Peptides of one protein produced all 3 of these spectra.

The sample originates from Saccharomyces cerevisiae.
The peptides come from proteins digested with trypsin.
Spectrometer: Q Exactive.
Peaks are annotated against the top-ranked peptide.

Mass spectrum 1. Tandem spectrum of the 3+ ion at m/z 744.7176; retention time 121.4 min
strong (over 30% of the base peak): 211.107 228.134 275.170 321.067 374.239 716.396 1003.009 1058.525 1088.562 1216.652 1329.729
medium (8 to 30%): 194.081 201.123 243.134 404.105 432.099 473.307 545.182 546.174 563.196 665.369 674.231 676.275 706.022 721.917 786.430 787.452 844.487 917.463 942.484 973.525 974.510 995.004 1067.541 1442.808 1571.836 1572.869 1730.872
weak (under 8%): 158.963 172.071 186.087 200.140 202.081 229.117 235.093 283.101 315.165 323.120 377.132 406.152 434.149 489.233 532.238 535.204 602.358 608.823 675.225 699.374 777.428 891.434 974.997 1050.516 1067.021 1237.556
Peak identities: 275.170 is y3; 374.239 is y4; 473.307 is y5; 602.358 is y6; 716.396 is y7; 844.487 is y8; 973.525 is y9; 1088.562 is y10; 1216.652 is y11; 608.823 is y11++; 1329.729 is y12; 665.369 is y12++; 1442.808 is y13; 721.917 is y13++; 1571.836 is y14; 786.430 is y14++; 917.463 is y16++; 974.510 is y17++; 1003.009 is y18++; 1067.021 is y19++; 228.134 is b2; 201.123 is y2-NH3; 699.374 is y7-NH3; 777.428 is y14-H2O++; 1058.525 is y19-NH3++; 211.107 is b2-NH3; 200.140 is a2; 172.071 is internal GN; 186.087 is internal QG; 229.117 is internal EV; 243.134 is internal IE; 321.067 is internal GNC(mmts); 377.132 is internal NC(mmts)I; 434.149 is internal GNC(mmts)I
Best hit: VQGNC(mmts)IEILKDEKNEVVGAK, probability 99%

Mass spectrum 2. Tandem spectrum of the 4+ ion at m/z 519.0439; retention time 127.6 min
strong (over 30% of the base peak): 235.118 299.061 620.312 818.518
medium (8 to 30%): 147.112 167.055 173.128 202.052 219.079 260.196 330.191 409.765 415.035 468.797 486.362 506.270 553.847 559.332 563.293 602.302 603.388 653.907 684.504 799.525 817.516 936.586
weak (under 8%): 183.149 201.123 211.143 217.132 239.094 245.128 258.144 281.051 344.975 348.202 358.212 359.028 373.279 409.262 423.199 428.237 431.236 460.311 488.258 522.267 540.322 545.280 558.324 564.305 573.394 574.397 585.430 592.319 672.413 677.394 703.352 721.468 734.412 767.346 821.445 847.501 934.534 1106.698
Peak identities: 147.112 is y1; 260.196 is y2; 373.279 is y3; 486.362 is y4; 585.430 is y5; 684.504 is y6; 799.525 is y7; 936.586 is y8; 468.797 is y8++; 1106.698 is y10; 553.847 is y10++; 603.388 is y11++; 653.907 is y12++; 235.118 is b2; 348.202 is b3; 506.270 is b5; 563.293 is b6; 620.312 is b7; 767.346 is b8; 330.191 is b3-H2O; 431.236 is b4-H2O; 488.258 is b5-H2O; 545.280 is b6-H2O; 602.302 is b7-H2O; 703.352 is b8-CH4SO; 592.319 is a7; 173.128 is internal TV-CO; 183.149 is internal PL-CO; 201.123 is internal TV; 211.143 is internal PL; 258.144 is internal TVG; 423.199 is internal GLHD
Best hit: HPLTGGGM(ox)TVGLHDVVLLIK, probability 99%

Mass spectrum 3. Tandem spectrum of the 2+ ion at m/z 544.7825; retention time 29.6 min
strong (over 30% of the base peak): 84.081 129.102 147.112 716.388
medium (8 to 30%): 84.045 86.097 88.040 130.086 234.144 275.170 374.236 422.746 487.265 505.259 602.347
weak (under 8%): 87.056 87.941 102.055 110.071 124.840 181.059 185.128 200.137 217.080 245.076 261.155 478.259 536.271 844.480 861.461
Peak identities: 147.112 is y1; 275.170 is y3; 374.236 is y4; 602.347 is y6; 716.388 is y7; 844.480 is y8; 422.746 is y8++; 487.265 is y9++; 245.076 is b2; 129.102 is y1-H2O; 130.086 is y1-NH3; 200.137 is y2-H2O; 478.259 is y9-H2O++; 88.040 is a1; 217.080 is a2; 536.271 is parent-NH3++; 84.045 is immonium E-H2O; 84.081 is immonium K-NH3; 87.056 is immonium N; 102.055 is immonium E
Best hit: DEKNEVVGAK, probability 99%

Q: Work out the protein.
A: Squalene epoxidase ERG1 (ERG1, P32476).

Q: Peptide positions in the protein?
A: VQGNCIEILKDEKNEVVGAK (170-189), DEKNEVVGAK (180-189), HPLTGGGMTVGLHDVVLLIK (341-360).

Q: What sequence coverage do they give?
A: Out of 496 residues, 40; that is 8%.